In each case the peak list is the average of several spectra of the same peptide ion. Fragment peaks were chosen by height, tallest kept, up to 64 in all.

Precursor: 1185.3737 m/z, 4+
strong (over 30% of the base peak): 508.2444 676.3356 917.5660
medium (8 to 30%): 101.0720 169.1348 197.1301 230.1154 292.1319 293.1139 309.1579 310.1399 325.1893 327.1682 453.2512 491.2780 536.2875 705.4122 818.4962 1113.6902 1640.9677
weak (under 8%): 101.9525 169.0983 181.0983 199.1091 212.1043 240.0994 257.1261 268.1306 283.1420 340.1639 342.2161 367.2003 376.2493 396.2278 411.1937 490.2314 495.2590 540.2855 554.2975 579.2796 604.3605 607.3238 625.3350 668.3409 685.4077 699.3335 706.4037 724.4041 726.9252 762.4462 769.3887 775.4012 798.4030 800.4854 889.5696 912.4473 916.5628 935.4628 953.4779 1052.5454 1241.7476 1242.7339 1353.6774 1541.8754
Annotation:
101.0720  imm. Q
169.0983  internal PA
169.1348  internal VP-CO
181.0983  internal PT-H2O
197.1301  internal VP
199.1091  internal PT
212.1043  internal NP
230.1154  internal QT
257.1261  internal QQ
292.1319  y2-H2O
293.1139  y2-NH3
309.1579  internal PTQ-H2O
310.1399  y2
325.1893  internal PVQ
327.1682  internal PTQ
367.2003  internal PAPT
376.2493  b1
396.2278  internal PVQA
411.1937  y3
453.2512  internal PVQQ
490.2314  y4-H2O
491.2780  b2
495.2590  internal PAPTQ
508.2444  y4
540.2855  internal PTQVN
554.2975  internal PVQQT
579.2796  y5
604.3605  b3
625.3350  internal PVQQTA
676.3356  y6
705.4122  b4
706.4037  b4 iso1
775.4012  y7
800.4854  b5-H2O
818.4962  b5
889.5696  a6
917.5660  b6
1113.6902  b8
1241.7476  b9
1242.7339  b9 iso1
1541.8754  b12
1640.9677  b13
Best match: (itraq8)-ADLTLVPVQQTAVPVQASGGATTTVPSTSPTQVNPSSAVPAPTQY
Estimated probability: 0.90
Modifications: an iTRAQ 8-plex tag on the N-terminus | Chemical formula: C200[13C]7H337N54[15N]O71 | Monoisotopic mass: 4737.4656 Da | Share of listed intensity explained: 81% | Backbone bonds with an ion: 16 of 44 | Stretches of unproven order: P7-V8, Q10-A12, P14-A38, Q44-Y45

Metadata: The biological material was derived from Escherichia coli. Method used for fragmentation: HCD.